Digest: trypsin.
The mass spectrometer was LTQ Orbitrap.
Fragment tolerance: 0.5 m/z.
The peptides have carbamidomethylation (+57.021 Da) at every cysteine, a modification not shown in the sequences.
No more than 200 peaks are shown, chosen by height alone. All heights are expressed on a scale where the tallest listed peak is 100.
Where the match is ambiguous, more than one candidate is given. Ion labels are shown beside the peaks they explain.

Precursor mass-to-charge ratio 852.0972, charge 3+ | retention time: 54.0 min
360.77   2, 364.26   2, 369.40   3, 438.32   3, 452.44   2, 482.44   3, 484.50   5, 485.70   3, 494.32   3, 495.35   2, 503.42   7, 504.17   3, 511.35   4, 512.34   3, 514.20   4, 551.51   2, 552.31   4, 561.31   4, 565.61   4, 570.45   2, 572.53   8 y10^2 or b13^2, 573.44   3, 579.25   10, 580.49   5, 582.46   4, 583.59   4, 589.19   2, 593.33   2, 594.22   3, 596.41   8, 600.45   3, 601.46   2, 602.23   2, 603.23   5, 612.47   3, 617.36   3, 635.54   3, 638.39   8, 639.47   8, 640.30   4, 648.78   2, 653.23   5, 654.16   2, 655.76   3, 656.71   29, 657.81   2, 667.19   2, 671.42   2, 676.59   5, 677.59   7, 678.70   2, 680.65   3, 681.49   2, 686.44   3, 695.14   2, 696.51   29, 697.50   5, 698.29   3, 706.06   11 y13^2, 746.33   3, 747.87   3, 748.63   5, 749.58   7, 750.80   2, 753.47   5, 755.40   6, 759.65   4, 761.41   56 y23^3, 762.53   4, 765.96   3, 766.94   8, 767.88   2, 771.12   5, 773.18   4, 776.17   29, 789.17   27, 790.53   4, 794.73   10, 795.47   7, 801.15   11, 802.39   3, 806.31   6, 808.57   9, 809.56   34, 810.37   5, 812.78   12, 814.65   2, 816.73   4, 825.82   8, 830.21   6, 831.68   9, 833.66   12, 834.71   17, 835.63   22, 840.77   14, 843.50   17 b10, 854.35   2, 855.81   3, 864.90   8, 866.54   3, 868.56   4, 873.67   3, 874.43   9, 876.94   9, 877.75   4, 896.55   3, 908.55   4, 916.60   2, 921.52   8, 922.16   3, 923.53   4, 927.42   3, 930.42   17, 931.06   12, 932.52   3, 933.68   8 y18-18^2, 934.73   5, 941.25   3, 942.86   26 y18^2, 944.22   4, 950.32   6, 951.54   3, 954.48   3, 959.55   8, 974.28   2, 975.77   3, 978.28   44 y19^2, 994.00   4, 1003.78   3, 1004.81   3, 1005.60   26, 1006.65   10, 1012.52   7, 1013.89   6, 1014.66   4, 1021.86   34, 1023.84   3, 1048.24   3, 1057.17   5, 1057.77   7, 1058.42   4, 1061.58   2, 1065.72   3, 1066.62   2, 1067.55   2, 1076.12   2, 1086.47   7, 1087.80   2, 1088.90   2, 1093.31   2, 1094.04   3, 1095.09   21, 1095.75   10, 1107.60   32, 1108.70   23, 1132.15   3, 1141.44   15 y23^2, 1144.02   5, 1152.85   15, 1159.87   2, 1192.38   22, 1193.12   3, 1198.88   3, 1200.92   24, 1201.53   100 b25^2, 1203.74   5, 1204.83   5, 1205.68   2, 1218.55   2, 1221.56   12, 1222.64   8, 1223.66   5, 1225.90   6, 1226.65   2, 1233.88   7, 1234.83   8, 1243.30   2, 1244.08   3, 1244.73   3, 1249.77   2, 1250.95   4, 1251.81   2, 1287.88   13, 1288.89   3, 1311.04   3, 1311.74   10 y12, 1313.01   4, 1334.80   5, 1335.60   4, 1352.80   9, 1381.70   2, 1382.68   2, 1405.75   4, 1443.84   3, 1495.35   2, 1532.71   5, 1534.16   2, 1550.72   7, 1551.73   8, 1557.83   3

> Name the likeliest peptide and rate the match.
1. GDTPASAAGDTLSVPAPAVQHEDTIK[Label:13C(6)] (99%)

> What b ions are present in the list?
b10 and b25.

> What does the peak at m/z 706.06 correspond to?
m/z 706.06 is identified as y13^2, representing the last 13 residues (VPAPAVQHEDTIK), charge 2+.